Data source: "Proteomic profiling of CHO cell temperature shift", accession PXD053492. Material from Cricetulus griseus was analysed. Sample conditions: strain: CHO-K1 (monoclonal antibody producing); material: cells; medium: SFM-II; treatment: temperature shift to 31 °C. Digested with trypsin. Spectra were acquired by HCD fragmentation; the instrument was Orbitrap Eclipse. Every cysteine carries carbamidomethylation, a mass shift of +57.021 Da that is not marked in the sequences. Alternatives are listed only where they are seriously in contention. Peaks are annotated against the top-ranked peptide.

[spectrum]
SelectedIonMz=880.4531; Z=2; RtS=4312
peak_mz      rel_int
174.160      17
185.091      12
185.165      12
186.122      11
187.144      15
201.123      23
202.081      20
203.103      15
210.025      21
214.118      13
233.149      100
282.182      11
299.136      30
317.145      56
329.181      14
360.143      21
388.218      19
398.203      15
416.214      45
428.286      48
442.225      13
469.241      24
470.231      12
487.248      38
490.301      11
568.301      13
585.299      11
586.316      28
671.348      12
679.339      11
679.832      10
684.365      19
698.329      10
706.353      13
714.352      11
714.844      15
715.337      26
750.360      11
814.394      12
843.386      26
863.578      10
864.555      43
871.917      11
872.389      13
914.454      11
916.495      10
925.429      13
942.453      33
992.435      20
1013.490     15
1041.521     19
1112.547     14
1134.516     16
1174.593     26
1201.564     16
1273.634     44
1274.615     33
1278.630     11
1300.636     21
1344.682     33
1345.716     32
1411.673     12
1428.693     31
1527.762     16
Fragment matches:
233.149 → y2
317.145 → b3
416.214 → b4
487.248 → b5
1344.682 → y13
1428.693 → b14
299.136 → b3-H2O
586.316 → b6
1174.593 → y11
469.241 → b5-H2O
201.123 → internal VT
1300.636 → b12
388.218 → a4
1527.762 → b15
1201.564 → b11
203.103 → b2
398.203 → b4-H2O
714.844 → b14^2+
329.181 → internal GAVT
568.301 → b6-H2O
214.118 → internal NV
185.091 → b2-H2O
470.231 → b5-NH3
1411.673 → b14-NH3
186.122 → internal NV-CO
679.339 → b13^2+
916.495 → y9
698.329 → b7-NH3
Proposed peptide: TTNVAVEENKDVGAVTI (secure)
Elemental formula: C74H126N20O29
Error: -4.7 ppm
Explained intensity: 50%
Bonds covered: 11 of 16
Protein's organism: Cricetulus griseus
Termini: one end was not made by the enzyme